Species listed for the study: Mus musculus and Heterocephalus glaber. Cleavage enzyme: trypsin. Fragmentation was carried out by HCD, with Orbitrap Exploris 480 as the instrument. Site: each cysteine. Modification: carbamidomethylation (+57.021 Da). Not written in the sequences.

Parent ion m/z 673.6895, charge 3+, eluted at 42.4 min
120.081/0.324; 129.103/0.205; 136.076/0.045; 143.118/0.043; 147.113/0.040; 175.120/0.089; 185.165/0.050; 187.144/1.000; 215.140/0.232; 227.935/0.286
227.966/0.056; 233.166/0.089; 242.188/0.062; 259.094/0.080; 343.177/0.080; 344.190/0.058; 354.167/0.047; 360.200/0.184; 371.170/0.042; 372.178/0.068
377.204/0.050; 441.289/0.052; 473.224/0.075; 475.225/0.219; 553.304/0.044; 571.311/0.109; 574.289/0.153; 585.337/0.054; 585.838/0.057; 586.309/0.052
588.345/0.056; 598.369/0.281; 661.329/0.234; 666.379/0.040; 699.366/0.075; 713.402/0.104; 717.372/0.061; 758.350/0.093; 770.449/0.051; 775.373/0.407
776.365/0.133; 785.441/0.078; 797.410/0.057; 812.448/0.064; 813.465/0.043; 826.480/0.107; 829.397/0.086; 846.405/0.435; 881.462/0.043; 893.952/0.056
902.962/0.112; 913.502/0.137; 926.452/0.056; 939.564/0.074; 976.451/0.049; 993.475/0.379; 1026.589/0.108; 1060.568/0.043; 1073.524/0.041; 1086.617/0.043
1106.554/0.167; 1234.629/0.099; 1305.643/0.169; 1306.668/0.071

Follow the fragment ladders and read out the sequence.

Precursor record: m/z 673.6895 | charge 3+ | neutral mass 2018.047 Da.

y ions read from the C-terminal end; the starting point is water plus a proton (19.018):
y1 175.120: +156.102 = R
y3 360.200: +185.080 = possibly A + N, or G + Q (order not shown)
y4 475.225: +115.025 = D
y5 574.289: +99.064 = V
y6 661.329: +87.040 = S
y7 775.373: +114.044 = N
y8 846.405: +71.032 = A
y9 993.475: +147.070 = F
y10 1106.554: +113.079 = L/I
y11 1234.629: +128.075 = Q
Final y -> MH+: 784.42 = unidentified residues

For the b series, read from the N-terminus and start from a proton (1.007):
b2 215.140: +214.133 = possibly L/I + T (order not shown)
b4 473.224: +258.084 = a mass that would fit E + E
b5 586.309: +113.085 = L/I
b7 785.441: +199.132 = possibly A + K (order not shown)
b8 913.502: +128.061 = Q
b9 1026.589: +113.087 = L/I

Partial sequence: <214.133><258.084>L<199.132>QLFANSVD<185.080>R. Each L may be isoleucine.

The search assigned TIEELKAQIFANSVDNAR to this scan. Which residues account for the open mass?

TI accounts for the 214.133 gap (calc. 214.132).
EE accounts for the 258.084 gap (calc. 258.085).
KA accounts for the 199.132 gap (calc. 199.132).
NA accounts for the 185.080 gap (calc. 185.080).
Whole peptide: calculated 2018.043 Da, measured 2018.047.

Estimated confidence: almost certain, 99%
Fragment annotation: 120.08 -> Imm-F, 175.12 -> y_1, 187.14 -> a_2, 215.14 -> b_2, 242.19 -> internal LK, 259.09 -> internal EE, 343.18 -> y_3-NH3, 354.17 -> internal IEE-H2O, 360.20 -> y_3, 372.18 -> internal IEE, 473.22 -> b_4, 475.23 -> y_4, 574.29 -> y_5, 586.31 -> b_5, 661.33 -> y_6, 717.37 -> y_13++, 758.35 -> y_7-NH3, 775.37 -> y_7, 785.44 -> b_7, 846.41 -> y_8, 893.95 -> y_16-H2O++, 902.96 -> y_16++, 913.50 -> b_8, 976.45 -> y_9-NH3, 993.48 -> y_9, 1026.59 -> b_9, 1106.55 -> y_10, 1234.63 -> y_11, 1305.64 -> y_12